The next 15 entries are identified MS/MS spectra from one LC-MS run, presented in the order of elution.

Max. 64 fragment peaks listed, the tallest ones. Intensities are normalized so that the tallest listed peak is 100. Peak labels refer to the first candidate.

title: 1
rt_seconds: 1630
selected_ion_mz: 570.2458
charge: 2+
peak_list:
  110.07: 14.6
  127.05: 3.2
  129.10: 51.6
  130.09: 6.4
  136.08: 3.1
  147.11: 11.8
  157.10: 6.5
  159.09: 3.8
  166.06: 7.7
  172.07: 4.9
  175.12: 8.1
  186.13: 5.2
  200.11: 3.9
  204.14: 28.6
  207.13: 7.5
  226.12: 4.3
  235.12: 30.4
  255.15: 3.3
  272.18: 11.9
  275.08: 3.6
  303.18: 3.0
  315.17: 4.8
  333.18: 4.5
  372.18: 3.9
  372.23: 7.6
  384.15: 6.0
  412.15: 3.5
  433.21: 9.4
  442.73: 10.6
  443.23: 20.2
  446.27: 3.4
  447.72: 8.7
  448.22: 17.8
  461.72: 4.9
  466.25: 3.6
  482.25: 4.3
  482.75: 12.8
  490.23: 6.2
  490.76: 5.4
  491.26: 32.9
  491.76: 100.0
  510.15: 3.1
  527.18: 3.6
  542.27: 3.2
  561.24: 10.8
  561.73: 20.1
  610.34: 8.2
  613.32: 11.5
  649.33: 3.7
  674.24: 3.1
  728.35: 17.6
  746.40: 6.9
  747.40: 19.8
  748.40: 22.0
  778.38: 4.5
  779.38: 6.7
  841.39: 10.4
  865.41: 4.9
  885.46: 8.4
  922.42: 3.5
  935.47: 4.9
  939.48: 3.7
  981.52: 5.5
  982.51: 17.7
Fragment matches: 110.07: Imm-H; 136.08: Imm-Y; 175.12: y1; 275.08: b3; 303.18: y2; 384.15: a4; 412.15: b4; 433.21: y6²⁺; 461.72: y7²⁺; 466.25: y3; 490.23: y8²⁺; 527.18: b5; 561.24: p-H2O²⁺; 561.73: p-NH3²⁺; 613.32: y4; 674.24: b6; 728.35: y5; 865.41: y6; 922.42: y7
Candidate sequences: {"C(+57.02)GGHDFYQR": "very strong, 99%"}
Share of listed intensity explained: 20%

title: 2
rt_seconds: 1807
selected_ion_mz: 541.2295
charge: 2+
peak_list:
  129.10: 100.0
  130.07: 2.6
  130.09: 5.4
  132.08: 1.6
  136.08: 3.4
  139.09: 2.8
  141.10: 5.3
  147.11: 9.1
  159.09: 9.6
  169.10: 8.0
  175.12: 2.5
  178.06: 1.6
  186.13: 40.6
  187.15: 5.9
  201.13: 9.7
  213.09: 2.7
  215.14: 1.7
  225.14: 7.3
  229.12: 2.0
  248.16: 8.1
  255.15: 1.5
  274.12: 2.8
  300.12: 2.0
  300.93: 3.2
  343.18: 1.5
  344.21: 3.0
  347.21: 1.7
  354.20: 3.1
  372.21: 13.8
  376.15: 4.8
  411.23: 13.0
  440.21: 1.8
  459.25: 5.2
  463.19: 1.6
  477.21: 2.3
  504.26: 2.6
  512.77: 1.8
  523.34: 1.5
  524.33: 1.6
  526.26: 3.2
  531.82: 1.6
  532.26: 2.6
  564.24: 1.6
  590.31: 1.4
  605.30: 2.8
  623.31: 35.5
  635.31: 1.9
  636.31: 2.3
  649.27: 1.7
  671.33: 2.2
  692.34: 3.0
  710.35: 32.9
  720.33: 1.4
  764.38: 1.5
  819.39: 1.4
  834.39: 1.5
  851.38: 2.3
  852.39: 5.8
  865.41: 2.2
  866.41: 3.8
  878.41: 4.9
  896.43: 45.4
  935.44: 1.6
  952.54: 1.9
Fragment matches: 159.09: Imm-W; 175.12: y1; 347.21: y3; 590.31: y5; 819.39: y7
Candidate sequences: {"M(+15.99)DDNGWTAR": "strong, 90%"}
Share of listed intensity explained: 4%

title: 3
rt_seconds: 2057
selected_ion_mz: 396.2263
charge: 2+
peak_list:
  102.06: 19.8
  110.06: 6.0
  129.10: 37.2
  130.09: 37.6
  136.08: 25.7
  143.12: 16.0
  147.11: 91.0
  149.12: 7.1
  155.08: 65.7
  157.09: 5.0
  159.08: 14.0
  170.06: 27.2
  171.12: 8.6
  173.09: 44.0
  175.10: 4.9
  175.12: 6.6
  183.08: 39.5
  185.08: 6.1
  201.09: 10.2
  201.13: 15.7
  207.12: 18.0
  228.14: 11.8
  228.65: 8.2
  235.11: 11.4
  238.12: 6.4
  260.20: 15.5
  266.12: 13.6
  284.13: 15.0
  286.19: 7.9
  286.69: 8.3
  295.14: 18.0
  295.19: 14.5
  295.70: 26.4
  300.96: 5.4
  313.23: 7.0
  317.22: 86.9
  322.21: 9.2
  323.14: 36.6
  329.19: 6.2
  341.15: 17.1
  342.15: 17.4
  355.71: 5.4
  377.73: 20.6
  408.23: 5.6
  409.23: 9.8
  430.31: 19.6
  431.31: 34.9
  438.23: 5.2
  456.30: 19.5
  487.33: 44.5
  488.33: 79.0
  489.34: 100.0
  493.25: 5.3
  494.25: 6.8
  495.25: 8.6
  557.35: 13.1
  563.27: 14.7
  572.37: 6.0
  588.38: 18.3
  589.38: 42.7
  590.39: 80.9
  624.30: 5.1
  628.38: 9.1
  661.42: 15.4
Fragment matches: 136.08: Imm-Y; 175.12: y1; 207.12: a2; 228.65: y4²⁺; 235.11: b2; 456.30: y4; 557.35: y5; 628.38: y6
Candidate sequences: {"YATPALR": "strong, 90%"}
Share of listed intensity explained: 8%

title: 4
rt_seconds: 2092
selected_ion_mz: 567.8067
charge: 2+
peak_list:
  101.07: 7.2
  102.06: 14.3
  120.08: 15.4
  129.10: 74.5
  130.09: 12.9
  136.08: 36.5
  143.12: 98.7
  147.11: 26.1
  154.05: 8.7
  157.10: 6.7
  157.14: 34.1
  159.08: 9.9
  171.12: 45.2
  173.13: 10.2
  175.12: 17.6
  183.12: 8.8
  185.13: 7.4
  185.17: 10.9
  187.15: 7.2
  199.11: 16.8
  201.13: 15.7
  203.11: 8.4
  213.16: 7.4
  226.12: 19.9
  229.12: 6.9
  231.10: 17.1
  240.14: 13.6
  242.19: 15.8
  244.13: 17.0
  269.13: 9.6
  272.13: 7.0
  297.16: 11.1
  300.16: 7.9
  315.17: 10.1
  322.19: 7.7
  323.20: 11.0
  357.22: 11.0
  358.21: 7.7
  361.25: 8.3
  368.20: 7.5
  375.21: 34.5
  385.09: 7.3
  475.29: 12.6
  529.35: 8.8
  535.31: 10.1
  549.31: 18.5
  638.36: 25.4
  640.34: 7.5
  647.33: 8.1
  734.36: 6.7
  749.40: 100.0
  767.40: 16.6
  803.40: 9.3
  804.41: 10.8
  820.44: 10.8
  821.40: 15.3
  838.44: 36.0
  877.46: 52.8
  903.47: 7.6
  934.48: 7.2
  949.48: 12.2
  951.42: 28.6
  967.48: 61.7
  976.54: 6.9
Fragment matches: 129.10: y1-H2O; 130.09: y1-NH3; 147.11: y1; 173.13: a2; 183.12: b2-H2O; 201.13: b2; 244.13: y2-NH3; 315.17: y3-NH3; 647.33: y6; 734.36: y7; 803.40: b8; 821.40: y8; 934.48: y9
Candidate sequences: {"VTISSPSMANK": "strong, 90%"}
Share of listed intensity explained: 18%
Source protein: ABC transporter ATP-binding protein (RAK27_06520, A0AAW9K4L2)

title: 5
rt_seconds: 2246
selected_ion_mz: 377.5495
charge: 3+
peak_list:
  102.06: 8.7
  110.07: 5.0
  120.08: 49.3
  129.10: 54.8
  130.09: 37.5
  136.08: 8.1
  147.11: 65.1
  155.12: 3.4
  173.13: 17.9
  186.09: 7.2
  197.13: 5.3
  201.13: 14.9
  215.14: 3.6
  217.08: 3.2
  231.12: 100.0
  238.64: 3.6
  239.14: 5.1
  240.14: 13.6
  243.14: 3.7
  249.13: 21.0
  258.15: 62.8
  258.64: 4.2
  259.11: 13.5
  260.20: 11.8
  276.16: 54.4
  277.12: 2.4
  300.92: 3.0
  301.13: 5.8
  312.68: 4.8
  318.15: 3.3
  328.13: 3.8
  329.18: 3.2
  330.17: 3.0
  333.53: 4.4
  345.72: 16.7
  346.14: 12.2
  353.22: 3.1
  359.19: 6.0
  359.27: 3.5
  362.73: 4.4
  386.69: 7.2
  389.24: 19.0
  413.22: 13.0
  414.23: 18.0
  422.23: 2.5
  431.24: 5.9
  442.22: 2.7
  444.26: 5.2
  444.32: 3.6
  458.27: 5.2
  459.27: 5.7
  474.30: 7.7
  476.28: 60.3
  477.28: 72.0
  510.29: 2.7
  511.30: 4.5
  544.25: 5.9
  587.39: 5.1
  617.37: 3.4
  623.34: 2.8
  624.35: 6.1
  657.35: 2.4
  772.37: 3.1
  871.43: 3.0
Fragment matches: 110.07: Imm-H; 129.10: y1-H2O; 130.09: y1-NH3; 136.08: Imm-Y; 147.11: y1; 260.20: y2; 359.27: y3; 362.73: y6²⁺; 386.69: b6²⁺; 444.26: y7²⁺; 474.30: y4; 587.39: y5; 657.35: b5; 772.37: b6; 871.43: b7
Candidate sequences: {"DKYHIDVLK": "very strong, 99%"}
Share of listed intensity explained: 24%
Source protein: Tagatose 1,6-diphosphate aldolase (lacD, A0AAW9JLI2)

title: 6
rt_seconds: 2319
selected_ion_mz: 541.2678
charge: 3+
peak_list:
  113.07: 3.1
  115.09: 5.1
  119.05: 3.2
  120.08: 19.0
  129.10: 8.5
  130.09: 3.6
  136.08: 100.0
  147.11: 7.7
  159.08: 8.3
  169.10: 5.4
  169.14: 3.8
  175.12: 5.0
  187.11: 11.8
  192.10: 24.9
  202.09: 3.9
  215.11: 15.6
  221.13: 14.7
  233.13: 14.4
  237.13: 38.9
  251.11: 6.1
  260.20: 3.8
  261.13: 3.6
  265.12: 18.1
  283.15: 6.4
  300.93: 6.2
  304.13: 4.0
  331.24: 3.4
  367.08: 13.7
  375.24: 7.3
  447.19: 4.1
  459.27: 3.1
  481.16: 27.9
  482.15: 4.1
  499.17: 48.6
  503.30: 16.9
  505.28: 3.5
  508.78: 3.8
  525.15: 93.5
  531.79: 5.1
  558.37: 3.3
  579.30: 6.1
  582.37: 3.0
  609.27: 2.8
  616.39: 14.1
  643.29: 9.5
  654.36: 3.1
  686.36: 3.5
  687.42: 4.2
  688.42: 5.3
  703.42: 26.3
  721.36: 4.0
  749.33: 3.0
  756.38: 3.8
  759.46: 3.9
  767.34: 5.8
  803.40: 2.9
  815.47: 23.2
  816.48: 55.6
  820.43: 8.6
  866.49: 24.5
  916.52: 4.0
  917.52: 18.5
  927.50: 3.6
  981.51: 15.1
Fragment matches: 136.08: Imm-Y; 175.12: y1; 609.27: b5; 643.29: y5; 749.33: b7-H2O; 756.38: y6; 767.34: b7
Candidate sequences: {"DHQEVTGVIGTM(+15.99)YR": "strong, 90%"}
Share of listed intensity explained: 16%
Source protein: UDP-N-acetylmuramoyl-L-alanyl-D-glutamate--2,6-diaminopimelate ligase (murE, A0AAW9JXV3)
Apparently also in the isolation window: VDYSIQTVR, 2+, precursor 540.80. Ions: 215.11: b2; 375.24: y3; 503.30: y4; 616.39: y5; 703.42: y6; 981.51: y8

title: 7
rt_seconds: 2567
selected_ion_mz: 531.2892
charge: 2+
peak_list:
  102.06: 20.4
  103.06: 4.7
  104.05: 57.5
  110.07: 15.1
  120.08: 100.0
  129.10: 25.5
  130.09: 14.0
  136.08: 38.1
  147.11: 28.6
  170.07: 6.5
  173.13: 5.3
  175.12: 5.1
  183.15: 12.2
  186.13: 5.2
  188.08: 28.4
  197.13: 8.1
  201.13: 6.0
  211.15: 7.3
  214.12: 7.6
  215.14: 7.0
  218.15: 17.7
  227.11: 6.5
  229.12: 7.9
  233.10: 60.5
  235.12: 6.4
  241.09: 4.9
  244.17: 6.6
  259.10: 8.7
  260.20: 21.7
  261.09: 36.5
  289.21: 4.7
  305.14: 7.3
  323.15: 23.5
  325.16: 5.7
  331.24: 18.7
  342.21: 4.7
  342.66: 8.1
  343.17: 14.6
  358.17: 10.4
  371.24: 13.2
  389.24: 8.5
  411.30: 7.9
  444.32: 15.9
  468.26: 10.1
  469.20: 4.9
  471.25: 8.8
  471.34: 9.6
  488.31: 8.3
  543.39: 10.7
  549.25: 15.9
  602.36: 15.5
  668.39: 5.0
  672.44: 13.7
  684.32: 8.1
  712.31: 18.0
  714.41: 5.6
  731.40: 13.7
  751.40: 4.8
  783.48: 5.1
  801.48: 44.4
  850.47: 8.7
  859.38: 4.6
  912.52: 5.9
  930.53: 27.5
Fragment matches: 102.06: Imm-E; 104.05: Imm-M; 129.10: y1-H2O; 130.09: y1-NH3; 147.11: y1; 201.13: y2-NH3; 218.15: y2; 233.10: a2; 261.09: b2; 331.24: y3; 342.21: internal EVL; 358.17: internal EEV; 444.32: y4; 471.25: internal EEVL; 543.39: y5; 672.44: y6; 783.48: y7-H2O; 801.48: y7; 912.52: y8-H2O; 930.53: y8
Candidate sequences: {"MEEEVLLAK": "very strong, 99%"}
Share of listed intensity explained: 44%
Source protein: ABC transporter ATP-binding protein (RAK27_10390, A0AAW9K749)

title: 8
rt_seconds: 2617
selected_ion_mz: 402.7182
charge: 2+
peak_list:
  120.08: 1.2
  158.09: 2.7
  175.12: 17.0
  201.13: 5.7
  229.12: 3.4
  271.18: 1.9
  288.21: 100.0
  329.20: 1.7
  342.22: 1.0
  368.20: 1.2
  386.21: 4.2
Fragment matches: 120.08: Imm-F; 158.09: y1-NH3; 175.12: y1; 329.20: y3
Candidate sequences: {"AAFWPGR": "strong, 90%"}
Share of listed intensity explained: 16%
Source protein: Dihydrofolate synthase/folylpolyglutamate synthase (RAK27_16295, A0AAW9K7N2)

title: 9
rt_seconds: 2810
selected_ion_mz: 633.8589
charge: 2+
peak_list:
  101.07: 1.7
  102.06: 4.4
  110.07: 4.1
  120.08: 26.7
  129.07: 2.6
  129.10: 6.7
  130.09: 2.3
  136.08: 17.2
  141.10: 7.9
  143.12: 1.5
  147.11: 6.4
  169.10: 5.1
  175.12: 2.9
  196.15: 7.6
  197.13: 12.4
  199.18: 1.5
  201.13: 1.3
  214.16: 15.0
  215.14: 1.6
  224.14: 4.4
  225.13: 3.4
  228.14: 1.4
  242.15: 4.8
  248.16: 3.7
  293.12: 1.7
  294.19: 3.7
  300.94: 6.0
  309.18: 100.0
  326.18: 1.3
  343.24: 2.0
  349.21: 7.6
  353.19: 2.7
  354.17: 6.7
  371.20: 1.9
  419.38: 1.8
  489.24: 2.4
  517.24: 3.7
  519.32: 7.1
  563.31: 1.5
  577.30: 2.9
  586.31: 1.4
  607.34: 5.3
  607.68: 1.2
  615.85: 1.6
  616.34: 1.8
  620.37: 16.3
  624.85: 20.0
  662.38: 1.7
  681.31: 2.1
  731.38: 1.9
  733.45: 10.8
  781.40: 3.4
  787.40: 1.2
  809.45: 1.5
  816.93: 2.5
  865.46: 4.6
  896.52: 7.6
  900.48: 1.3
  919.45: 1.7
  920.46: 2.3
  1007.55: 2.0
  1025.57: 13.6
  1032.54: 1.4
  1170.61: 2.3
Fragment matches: 101.07: a1; 102.06: Imm-E; 129.10: y1-H2O; 130.09: y1-NH3; 136.08: Imm-Y; 147.11: y1; 214.16: a2; 224.14: b2-H2O; 225.13: b2-NH3; 242.15: b2; 248.16: y2; 349.21: y3; 353.19: b3-H2O; 354.17: b3-NH3; 371.20: b3; 517.24: b4-NH3; 519.32: y5; 620.37: y6; 624.85: p-H2O²⁺; 731.38: b6-NH3; 733.45: y7; 896.52: y8; 1007.55: y9-H2O; 1025.57: y9
Candidate sequences: {"QIEYLTGITTK": "very strong, 99%"}
Share of listed intensity explained: 42%
Source protein: 3'-5' exonuclease DinG (dinG, A0AAW9K8G3)

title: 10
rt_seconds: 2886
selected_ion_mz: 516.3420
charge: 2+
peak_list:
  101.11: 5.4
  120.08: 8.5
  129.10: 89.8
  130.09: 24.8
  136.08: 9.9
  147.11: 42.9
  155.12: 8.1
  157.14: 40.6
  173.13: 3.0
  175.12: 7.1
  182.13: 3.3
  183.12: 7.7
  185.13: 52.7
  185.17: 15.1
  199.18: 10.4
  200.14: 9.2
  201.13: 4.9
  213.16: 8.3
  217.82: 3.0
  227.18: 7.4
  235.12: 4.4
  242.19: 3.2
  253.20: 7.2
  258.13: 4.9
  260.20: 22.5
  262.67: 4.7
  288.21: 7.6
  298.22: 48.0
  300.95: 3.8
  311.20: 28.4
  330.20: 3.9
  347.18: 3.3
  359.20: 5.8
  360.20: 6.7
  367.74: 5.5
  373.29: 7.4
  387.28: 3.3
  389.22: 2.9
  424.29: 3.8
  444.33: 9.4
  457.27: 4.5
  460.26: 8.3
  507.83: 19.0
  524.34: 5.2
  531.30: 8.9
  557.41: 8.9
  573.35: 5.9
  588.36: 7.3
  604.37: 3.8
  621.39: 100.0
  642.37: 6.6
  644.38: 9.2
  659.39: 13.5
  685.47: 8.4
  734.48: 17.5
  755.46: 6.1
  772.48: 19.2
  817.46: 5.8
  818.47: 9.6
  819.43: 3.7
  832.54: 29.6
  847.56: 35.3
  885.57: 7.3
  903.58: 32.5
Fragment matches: 101.11: a1; 120.08: Imm-F; 129.10: y1-H2O; 130.09: y1-NH3; 147.11: y1; 182.13: b2-H2O; 183.12: b2-NH3; 200.14: b2; 242.19: y2-H2O; 260.20: y2; 298.22: internal LAL; 330.20: b6²⁺; 347.18: internal AFQ; 373.29: y3; 389.22: internal FQL; 444.33: y4; 460.26: internal AFQL; 507.83: p-NH3²⁺; 557.41: y5; 588.36: b5; 642.37: b6-NH3; 659.39: b6; 685.47: y6; 755.46: b7-NH3; 772.48: b7; 832.54: y7; 885.57: b8; 903.58: y8
Candidate sequences: {"KAFQLALLK": "very strong, 99%"}
Share of listed intensity explained: 50%

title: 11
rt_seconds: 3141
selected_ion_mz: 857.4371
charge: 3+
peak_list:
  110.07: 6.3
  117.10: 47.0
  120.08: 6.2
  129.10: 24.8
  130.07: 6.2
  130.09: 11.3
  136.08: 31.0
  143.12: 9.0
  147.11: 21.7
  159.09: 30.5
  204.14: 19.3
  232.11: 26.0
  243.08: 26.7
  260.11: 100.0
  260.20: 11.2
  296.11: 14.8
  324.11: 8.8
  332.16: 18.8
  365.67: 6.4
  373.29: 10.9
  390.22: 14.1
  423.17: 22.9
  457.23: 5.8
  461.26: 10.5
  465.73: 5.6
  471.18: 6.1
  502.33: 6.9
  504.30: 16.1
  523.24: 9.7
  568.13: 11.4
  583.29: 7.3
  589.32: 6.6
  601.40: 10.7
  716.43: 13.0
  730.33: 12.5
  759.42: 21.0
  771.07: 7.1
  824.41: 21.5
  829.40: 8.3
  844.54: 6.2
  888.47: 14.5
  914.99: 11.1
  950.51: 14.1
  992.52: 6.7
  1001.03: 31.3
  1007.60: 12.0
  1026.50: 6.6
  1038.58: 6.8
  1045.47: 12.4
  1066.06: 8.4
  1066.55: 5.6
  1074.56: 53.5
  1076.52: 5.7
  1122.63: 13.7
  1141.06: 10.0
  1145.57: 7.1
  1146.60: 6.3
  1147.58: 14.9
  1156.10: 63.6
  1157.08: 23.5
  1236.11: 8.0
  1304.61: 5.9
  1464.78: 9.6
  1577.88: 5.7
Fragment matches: 110.07: Imm-H; 120.08: Imm-F; 129.10: y1-H2O; 130.09: y1-NH3; 136.08: Imm-Y; 147.11: y1; 232.11: a2; 260.11: b2; 260.20: y2; 296.11: internal C(+57.02)Y-CO; 324.11: internal C(+57.02)Y; 373.29: y3; 423.17: b3; 471.18: internal C(+57.02)YF; 502.33: y4; 504.30: y8²⁺; 601.40: y5; 716.43: y6; 771.07: y19³⁺; 824.41: y20³⁺; 914.99: y15²⁺; 950.51: y16²⁺; 992.52: y17-NH3²⁺; 1001.03: y17²⁺; 1066.06: y18-NH3²⁺; 1074.56: y18²⁺; 1147.58: y19-NH3²⁺; 1156.10: y19²⁺; 1236.11: y20²⁺; 1464.78: y12; 1577.88: y13
Candidate sequences: {"VC(+57.02)YFTANHIDNIDYKDVELLK": "very strong, 99%"}
Share of listed intensity explained: 59%
Source protein: Small ribosomal subunit protein bS18 (rpsR, A0AAW9K6A3)

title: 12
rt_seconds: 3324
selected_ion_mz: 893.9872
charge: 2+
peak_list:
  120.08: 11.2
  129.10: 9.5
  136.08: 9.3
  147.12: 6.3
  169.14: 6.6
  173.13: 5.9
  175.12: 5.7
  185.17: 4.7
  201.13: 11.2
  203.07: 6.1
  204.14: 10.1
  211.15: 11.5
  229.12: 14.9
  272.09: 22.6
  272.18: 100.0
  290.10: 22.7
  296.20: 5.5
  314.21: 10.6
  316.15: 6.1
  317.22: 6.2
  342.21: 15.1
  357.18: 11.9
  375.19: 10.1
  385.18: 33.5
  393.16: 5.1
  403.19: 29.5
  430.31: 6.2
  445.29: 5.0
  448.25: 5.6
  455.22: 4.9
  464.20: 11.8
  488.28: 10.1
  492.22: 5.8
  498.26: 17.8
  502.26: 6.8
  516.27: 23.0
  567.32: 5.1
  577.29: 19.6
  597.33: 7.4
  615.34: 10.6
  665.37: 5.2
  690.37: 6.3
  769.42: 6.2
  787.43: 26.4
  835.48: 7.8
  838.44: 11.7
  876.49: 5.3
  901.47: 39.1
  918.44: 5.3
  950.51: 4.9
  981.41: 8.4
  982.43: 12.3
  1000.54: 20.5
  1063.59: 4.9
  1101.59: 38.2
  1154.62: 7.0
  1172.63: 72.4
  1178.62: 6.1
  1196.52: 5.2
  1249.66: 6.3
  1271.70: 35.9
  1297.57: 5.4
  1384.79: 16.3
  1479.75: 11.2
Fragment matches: 129.10: y1-H2O; 147.12: y1; 173.13: internal SI-CO; 201.13: internal SI; 203.07: b2; 272.09: b3-H2O; 290.10: b3; 296.20: internal SIL-H2O; 314.21: internal SIL; 316.15: internal DSI; 375.19: a4; 385.18: b4-H2O; 403.19: b4; 448.25: y4; 455.22: internal PIED; 488.28: a5; 498.26: b5-H2O; 516.27: b5; 577.29: y5; 597.33: b6-H2O; 615.34: b6; 690.37: y6; 769.42: b8-H2O; 787.43: b8; 901.47: y8; 1000.54: b10; 1101.59: y10; 1154.62: y11-H2O; 1172.63: y11; 1271.70: y12; 1384.79: y13
Candidate sequences: {"SDSILVATVNPIEDSVK": "very strong, 99%"}
Share of listed intensity explained: 61%
Source protein: LCP family protein (RAK27_08955, A0AAW9JVX7)
Apparently also in the isolation window: IPVTEADLDGLGYLQGK, 2+, precursor 894.98. Ions: 204.14: y2; 211.15: b2; 665.37: y6; 835.48: y8; 950.51: y9; 1063.59: y10; 1178.62: y11; 1249.66: y12; 1479.75: y14

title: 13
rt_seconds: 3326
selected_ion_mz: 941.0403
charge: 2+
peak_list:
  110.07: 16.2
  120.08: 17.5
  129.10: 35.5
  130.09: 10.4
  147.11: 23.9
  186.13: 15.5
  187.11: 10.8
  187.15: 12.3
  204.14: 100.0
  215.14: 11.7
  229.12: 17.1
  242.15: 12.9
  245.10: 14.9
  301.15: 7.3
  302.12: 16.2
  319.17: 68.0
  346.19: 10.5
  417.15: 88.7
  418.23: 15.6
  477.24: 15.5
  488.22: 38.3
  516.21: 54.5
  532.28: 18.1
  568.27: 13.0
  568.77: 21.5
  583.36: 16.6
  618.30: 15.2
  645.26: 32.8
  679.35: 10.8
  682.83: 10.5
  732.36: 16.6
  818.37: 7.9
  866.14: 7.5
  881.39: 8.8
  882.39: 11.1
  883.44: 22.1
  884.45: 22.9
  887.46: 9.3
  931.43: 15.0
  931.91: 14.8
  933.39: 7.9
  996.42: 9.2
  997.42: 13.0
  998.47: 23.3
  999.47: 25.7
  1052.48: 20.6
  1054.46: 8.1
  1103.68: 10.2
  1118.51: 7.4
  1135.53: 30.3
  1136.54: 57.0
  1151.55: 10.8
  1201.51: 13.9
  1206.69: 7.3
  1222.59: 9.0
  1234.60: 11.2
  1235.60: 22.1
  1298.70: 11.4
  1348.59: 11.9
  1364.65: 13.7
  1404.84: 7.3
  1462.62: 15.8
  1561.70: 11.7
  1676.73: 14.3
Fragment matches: 129.10: y1-H2O; 130.09: y1-NH3; 147.11: y1; 477.24: y4; 583.36: b5; 1206.69: b11; 1298.70: y12; 1404.84: b13
Candidate sequences: {"RVVIDGNPLLEVVSQDK": "strong, 90%"}
Share of listed intensity explained: 10%
Source protein: Prolyl oligopeptidase family serine peptidase (RAK27_17360, A0AAW9K6V8)
Apparently also in the isolation window: TLEEGQAVTFDVEDGNR, 2+, precursor 940.45. Ions: 215.14: b2; 346.19: y3; 1052.48: y9; 1151.55: y10; 1222.59: y11

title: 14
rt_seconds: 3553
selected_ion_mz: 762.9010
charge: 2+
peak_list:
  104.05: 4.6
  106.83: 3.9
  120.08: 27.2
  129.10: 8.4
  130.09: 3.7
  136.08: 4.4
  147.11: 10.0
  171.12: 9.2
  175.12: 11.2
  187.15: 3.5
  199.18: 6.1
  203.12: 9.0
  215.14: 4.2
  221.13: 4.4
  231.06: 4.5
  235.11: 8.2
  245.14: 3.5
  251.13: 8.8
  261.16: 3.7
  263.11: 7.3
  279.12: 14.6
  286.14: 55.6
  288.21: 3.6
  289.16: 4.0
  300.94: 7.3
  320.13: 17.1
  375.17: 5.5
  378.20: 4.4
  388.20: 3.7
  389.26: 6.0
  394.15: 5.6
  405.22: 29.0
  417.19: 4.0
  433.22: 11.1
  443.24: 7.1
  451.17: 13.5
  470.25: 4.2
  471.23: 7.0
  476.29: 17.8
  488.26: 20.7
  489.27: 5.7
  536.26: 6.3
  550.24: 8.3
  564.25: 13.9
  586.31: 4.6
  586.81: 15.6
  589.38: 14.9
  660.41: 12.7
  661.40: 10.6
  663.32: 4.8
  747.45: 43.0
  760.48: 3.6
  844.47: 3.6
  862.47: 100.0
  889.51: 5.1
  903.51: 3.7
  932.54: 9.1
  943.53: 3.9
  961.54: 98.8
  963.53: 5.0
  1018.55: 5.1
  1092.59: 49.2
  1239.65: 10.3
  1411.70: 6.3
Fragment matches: 104.05: Imm-M; 120.08: Imm-F; 171.12: b2; 175.12: y1; 187.15: internal TL-CO; 215.14: internal TL; 235.11: internal DF-CO; 251.13: internal FM-CO; 263.11: internal DF; 279.12: internal FM; 286.14: b3; 288.21: y2; 320.13: internal GDF; 389.26: y3; 394.15: internal DFM; 405.22: a4; 433.22: b4; 451.17: internal GDFM; 476.29: y4; 564.25: b5; 589.38: y5; 660.41: y6; 663.32: b6; 747.45: y7; 862.47: y8; 943.53: y9-H2O; 961.54: y9; 1092.59: y10; 1239.65: y11; 1411.70: y13
Candidate sequences: {"LGDFMVDSALSTLR": "very strong, 99%"}
Share of listed intensity explained: 74%
Source protein: GTPase Era (era, A0AAW9JWF4)

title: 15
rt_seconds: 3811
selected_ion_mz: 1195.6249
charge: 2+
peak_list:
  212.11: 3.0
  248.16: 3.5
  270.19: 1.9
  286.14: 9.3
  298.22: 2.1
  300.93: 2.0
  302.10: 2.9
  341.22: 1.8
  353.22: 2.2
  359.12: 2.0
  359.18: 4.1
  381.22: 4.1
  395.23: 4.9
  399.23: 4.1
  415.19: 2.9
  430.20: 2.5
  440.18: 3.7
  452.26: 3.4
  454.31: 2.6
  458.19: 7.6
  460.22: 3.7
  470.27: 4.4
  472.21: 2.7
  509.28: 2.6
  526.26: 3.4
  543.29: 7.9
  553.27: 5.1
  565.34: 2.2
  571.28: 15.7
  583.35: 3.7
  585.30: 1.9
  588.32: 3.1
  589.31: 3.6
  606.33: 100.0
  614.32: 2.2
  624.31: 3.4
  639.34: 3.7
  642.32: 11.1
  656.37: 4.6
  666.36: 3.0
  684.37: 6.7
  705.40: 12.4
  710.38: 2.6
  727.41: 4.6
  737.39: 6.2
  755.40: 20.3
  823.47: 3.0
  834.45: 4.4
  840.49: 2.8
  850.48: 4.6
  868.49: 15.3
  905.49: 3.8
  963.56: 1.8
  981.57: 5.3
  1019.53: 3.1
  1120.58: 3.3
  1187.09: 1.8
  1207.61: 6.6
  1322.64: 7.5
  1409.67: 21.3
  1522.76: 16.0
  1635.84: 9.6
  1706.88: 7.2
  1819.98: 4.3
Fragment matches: 212.11: internal PN; 248.16: y2; 270.19: internal GVL; 286.14: b3; 298.22: internal LAL; 302.10: internal GDE; 341.22: internal GVLA; 359.12: internal GDEG; 359.18: internal PNF; 395.23: y3; 399.23: internal EGVL; 415.19: b4; 460.22: internal PNFT; 472.21: b5; 509.28: y4; 543.29: a6; 553.27: b6-H2O; 571.28: b6; 588.32: y5-H2O; 589.31: y5-NH3; 606.33: y5; 656.37: a7; 666.36: b7-H2O; 684.37: b7; 705.40: y6; 727.41: a8; 737.39: b8-H2O; 755.40: b8; 834.45: y7; 840.49: a9; 850.48: b9-H2O; 868.49: b9; 905.49: y8; 963.56: b10-H2O; 981.57: b10; 1019.53: y9; 1120.58: y10; 1207.61: y11; 1322.64: y12; 1409.67: y13; 1522.76: y14; 1635.84: y15; 1706.88: y16; 1819.98: y17
Candidate sequences: {"IGDEGVLALLSDSTNAEVPNFTK": "very strong, 99%"}
Share of listed intensity explained: 83%
Source protein: Ribonuclease J (rnj, A0AAW9K8Y8)

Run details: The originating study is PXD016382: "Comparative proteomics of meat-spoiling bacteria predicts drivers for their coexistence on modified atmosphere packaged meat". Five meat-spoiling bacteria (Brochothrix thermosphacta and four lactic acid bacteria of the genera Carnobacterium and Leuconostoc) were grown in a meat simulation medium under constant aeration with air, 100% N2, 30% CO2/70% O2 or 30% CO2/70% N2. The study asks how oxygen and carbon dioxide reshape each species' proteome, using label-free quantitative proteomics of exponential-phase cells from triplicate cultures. Recorded for this sample: material: bacterial cells; medium: meat simulation medium; time: exponential growth phase. Proteolysis was carried out with trypsin. Acquired on Q Exactive HF-X with HCD.